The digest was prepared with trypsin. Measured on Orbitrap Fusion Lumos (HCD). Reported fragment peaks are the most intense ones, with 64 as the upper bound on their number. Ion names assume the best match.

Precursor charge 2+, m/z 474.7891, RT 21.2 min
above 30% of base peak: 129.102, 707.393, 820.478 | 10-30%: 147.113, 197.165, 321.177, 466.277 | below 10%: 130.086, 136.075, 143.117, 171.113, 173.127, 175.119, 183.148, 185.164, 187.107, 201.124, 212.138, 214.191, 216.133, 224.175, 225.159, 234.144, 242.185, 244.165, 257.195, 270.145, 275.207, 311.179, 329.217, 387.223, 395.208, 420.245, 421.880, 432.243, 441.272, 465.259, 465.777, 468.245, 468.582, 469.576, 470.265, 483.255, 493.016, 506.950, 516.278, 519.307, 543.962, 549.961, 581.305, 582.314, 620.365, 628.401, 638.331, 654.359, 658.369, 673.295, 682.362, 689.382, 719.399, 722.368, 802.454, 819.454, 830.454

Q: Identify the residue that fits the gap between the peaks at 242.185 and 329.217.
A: A difference of 87.032 is observed; it matches serine (S), residue mass 87.032.

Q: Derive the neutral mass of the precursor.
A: 947.564 Da, which is the difference m/z − 1.00728 multiplied by 2.

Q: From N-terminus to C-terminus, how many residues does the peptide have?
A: Its length is 9 residues.

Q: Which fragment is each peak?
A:
147.113 y1 +K
234.144 y2 +S
321.177 y3 +S
420.245 y4 +V
519.307 y5 +V
620.365 y6 +T
707.393 y7 +S
820.478 y8 +I
242.185 b2 +KI
329.217 b3 +S
628.401 b6 +TVV
129.102 y1-H2O
130.086 y1-NH3
216.133 y2-H2O
689.382 y7-H2O
224.175 b2-H2O
225.159 b2-NH3
214.191 a2
465.777 parent-H2O^2
466.277 parent-NH3^2
173.127 IS-CO internal
187.107 VS internal
201.124 IS internal
387.223 STVV internal

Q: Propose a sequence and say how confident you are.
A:
1) KISTVVSSK (0.99)